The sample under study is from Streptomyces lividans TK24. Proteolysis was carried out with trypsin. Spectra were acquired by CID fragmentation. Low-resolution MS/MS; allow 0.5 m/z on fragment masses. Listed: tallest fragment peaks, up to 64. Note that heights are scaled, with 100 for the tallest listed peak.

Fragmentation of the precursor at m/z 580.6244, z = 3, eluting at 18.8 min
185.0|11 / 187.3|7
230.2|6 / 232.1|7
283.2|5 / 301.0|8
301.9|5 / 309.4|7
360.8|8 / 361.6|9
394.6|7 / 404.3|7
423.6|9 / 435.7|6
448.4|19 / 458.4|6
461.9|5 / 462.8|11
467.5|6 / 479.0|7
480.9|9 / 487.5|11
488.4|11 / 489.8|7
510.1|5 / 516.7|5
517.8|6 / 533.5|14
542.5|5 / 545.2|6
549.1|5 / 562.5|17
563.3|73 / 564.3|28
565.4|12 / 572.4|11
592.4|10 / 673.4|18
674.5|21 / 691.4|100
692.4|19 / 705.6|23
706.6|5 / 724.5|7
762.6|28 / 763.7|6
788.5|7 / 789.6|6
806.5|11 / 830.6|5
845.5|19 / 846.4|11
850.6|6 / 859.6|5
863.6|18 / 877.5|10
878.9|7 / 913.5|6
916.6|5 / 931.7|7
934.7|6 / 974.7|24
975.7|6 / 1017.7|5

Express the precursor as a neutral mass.
Computed: 1738.851 Da. Method: (m/z − 1.00728) × 3.

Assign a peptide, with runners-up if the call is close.
ATKYQITATAQDSEGR
Estimated confidence: 99%

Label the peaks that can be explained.
y4 (448.4); y5 (563.3); y6 (691.4); y7 (762.6); y8 (863.6); b5 (592.4); b7 (806.5); b8 (877.5); b9(2+) (489.8); y6-18 (673.4); y8-18 (845.5); b3-18 (283.2); b7-18 (788.5); b8-18 (859.6); b9-18(2+) (480.9); y5 iso1 (564.3); y6 iso1 (692.4); y7 iso1 (763.7); y8-18 iso1 (846.4)

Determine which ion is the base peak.
Ion y6 is the peak at m/z 691.4: the last 6 residues (QDSEGR), charge 1+.